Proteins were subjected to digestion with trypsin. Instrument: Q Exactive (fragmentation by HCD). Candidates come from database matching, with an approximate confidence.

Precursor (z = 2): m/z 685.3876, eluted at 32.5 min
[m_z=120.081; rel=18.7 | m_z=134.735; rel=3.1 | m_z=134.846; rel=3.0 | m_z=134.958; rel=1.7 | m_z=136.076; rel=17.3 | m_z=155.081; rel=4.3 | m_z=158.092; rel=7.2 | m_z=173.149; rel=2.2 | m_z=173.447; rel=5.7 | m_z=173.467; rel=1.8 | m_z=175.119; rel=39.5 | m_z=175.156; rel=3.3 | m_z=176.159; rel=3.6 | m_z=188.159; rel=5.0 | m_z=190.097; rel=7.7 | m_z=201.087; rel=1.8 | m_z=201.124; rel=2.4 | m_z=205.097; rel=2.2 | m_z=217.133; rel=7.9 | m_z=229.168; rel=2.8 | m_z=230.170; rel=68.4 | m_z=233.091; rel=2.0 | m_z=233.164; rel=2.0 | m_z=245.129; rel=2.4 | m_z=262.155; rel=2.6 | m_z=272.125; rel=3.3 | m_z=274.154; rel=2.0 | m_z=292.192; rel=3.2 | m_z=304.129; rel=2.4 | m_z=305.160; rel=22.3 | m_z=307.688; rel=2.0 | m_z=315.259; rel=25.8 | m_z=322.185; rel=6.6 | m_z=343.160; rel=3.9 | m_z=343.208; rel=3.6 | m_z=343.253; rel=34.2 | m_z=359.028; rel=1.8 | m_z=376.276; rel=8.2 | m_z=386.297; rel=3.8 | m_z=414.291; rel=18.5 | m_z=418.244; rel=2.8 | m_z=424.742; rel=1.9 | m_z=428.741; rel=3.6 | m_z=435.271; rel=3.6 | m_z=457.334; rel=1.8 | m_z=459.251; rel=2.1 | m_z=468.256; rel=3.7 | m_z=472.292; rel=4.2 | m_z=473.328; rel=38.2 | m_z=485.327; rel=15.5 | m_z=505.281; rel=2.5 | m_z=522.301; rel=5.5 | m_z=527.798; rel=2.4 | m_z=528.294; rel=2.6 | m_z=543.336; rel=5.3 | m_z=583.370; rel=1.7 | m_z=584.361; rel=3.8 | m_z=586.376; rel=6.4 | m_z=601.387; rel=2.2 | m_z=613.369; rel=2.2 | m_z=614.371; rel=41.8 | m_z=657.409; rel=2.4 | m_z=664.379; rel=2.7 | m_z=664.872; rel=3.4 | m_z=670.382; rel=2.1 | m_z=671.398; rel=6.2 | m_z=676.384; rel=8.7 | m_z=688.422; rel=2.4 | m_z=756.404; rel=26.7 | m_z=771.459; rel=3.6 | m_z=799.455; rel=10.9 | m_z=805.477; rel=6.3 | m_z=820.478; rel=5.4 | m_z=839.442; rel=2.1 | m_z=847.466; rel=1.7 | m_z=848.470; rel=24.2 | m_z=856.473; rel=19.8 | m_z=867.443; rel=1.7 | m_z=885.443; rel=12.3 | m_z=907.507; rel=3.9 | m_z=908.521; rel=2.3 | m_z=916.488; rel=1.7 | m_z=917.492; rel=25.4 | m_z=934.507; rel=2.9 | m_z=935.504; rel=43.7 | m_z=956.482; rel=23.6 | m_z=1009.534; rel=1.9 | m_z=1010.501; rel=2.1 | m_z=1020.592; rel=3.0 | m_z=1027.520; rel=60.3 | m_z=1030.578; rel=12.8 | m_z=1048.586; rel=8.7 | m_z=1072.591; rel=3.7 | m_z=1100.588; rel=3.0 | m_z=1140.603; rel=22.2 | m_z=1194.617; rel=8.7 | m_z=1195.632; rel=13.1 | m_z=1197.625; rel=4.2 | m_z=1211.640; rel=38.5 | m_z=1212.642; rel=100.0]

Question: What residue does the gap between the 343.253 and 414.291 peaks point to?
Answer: A residue mass of 71.037, that of alanine (A), matches the observed gap of 71.038.

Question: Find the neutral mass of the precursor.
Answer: First m/z − 1.00728, then × 2: 1368.761 Da.

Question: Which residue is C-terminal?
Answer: Residue: arginine (R).

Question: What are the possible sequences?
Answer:
#1 [TMT6plex]-LAAEAYSIFR: 99%

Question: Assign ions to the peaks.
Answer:
120.081: imm F
136.076: imm Y
158.092: y1-NH3
175.119: y1
201.087: int(AE)
201.124: int(SI)
230.170: whole tag
272.125: int(AAE)
305.160: y2-NH3
315.259: a1
322.185: y2
343.160: int(AAEA)
343.253: b1
386.297: a2
414.291: b2
418.244: y3-NH3
435.271: y3
457.334: a3
485.327: b3
505.281: y4-NH3
522.301: y4
586.376: a4
614.371: b4
676.384: precursor-H2O²⁺
756.404: y6
820.478: a6
848.470: b6
867.443: y7-H2O
885.443: y7
907.507: a7
917.492: b7-H2O
935.504: b7
956.482: y8
1010.501: y9-NH3
1020.592: a8
1027.520: y9
1030.578: b8-H2O
1048.586: b8